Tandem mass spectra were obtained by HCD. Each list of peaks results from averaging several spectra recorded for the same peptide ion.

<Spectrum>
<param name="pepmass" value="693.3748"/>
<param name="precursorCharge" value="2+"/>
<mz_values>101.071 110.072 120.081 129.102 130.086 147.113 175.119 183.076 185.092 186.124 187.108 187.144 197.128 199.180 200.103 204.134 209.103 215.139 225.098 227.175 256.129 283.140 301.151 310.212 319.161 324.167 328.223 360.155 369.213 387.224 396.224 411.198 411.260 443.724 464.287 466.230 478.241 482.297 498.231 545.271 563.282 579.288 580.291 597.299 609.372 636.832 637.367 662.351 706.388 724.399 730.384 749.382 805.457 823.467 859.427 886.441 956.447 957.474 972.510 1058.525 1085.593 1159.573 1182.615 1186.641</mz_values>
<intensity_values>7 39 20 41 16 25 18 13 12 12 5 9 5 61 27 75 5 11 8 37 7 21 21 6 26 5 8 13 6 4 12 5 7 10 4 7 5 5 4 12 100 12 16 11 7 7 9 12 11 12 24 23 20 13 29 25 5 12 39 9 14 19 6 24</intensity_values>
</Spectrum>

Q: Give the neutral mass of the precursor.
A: 1384.735 Da; that is (m/z − 1.00728) times 2.

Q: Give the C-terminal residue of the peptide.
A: Lysine, i.e. K.

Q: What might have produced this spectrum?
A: LLTTAHSVPFDGK 0.99

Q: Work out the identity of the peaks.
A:
110.072,imm. H
120.081,imm. F
129.102,y_1-H2O
130.086,y_1-NH3
147.113,y_1
186.124,y_2-H2O
187.108,y_2-NH3
187.144,internal-LT-CO
197.128,internal-VP
199.180,a_2
204.134,y_2
209.103,internal-AH
215.139,internal-LT
225.098,internal-HS
227.175,b_2
301.151,y_3-H2O
310.212,b_3-H2O
319.161,y_3
324.167,internal-HSV
328.223,b_3
360.155,internal-PFD
387.224,internal-LTTA
411.198,internal-TTAH
411.260,b_4-H2O
443.724,y_8++
466.230,y_4
482.297,b_5-H2O
545.271,y_5-H2O
563.282,y_5
580.291,y_11++
609.372,a_6
636.832,y_12++
637.367,b_6
662.351,y_6
706.388,b_7-H2O
724.399,b_7
749.382,y_7
805.457,b_8-H2O
823.467,b_8
886.441,y_8
957.474,y_9
1058.525,y_10
1159.573,y_11
1182.615,b_11

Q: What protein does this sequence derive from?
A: Enterobactin synthase component F (entF, P11454), residues 1223 to 1235.